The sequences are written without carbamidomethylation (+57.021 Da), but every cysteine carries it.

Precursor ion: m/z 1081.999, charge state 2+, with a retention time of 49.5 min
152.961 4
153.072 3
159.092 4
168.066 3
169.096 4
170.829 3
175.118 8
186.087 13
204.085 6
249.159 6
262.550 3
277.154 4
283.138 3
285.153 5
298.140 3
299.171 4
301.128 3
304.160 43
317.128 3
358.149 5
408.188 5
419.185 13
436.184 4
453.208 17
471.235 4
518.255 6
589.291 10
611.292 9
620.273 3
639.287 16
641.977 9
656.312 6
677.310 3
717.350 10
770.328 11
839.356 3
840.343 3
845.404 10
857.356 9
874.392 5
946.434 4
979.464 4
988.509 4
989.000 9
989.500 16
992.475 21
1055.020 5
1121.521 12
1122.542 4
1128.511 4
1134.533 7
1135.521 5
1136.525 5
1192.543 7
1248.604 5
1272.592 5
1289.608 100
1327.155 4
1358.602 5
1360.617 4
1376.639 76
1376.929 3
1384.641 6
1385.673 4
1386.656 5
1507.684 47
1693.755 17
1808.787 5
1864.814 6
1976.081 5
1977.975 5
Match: GQLGNWMSPAEFQQAVDER
Chance of being right: 99%
Intensity explained: 70%
Cleavages seen: 15 of 18
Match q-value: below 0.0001
Measured neutral mass: 2161.983 Da
Order not shown by the fragments: G1-Q2, G4-N5, P9-A10
Fragment annotation: {"1289.608": "y11+", "1376.639": "y12+", "1507.684": "y13+", "304.160": "y2+", "992.475": "y8+", "1693.755": "y14+", "453.208": "b5-NH3+", "639.287": "b6-NH3+", "186.087": "b2+", "419.185": "y3+", "1121.521": "y9+", "770.328": "b7-NH3+", "845.404": "y7+", "589.291": "y5+", "717.350": "y6+", "857.356": "b8-NH3+", "175.118": "y1+", "1864.814": "y16+", "656.312": "b6+", "518.255": "y4+", "285.153": "int(LGN)", "358.149": "int(GNW)", "471.235": "int(LGNW)", "159.092": "immonium W", "169.096": "int(PA)", "299.171": "b3+", "301.128": "int(NW)", "298.140": "int(PAE)"}

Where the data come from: Origin (species): Canis lupus lupus. Sample conditions: material: periodontal ligament stem cells. Cleaved with trypsin. The measurements were made on Q Exactive.